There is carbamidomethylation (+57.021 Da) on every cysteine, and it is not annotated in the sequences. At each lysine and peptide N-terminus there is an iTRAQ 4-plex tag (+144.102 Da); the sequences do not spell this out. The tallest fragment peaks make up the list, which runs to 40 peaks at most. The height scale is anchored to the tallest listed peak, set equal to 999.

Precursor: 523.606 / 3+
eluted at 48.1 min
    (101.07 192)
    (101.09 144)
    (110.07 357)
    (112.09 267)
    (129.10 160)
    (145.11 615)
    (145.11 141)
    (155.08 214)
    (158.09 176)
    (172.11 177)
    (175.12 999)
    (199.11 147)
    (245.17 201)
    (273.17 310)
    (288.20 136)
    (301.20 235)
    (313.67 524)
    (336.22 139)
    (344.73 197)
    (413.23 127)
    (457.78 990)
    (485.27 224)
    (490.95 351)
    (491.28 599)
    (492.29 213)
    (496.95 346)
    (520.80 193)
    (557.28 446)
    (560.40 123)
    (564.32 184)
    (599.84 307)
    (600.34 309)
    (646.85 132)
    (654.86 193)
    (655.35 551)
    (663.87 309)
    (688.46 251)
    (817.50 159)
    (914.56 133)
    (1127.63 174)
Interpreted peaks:
imm. Q: 101.07
imm. R-NH3: 112.09
intact tag: 145.11
y1-NH3: 158.09
y1: 175.12
a1: 245.17
b1: 273.17
y2: 288.20
y4-NH3++: 336.22
y4++: 344.73
b3-H2O: 413.23
y6++: 457.78
precursor-H3PO4+++: 490.95
precursor-H3PO4+++ M+1: 491.28
y7-H3PO4++: 492.29
y8-H3PO4++: 520.80
b5-H3PO4: 557.28
y3: 560.40
y9-H3PO4++: 564.32
y10-H3PO4++: 599.84
y10-H3PO4++ M+1: 600.34
y4: 688.46
y5: 817.50
y6: 914.56
y9-H3PO4: 1127.63
Top hit: QASGS[Phospho]PEQKIR, probability 98%
Calculated monoisotopic mass: 1567.7963 Da
Bonds covered: 7 of 10
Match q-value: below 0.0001
Protein match: Leucine-rich repeat flightless-interacting protein 1 (Lrrfip1, Q3UZ39)
Precursor neutral mass: 1567.796 Da
Order not fixed by the main ion series: A2-S5

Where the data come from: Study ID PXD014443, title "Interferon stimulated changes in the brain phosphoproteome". The sample was prepared from Mus musculus. Conditions of this sample: material: primary astrocytes; extract: singly phosphorylated peptides; fraction: 2. The peptides result from digestion with trypsin. Instrument | Q Exactive.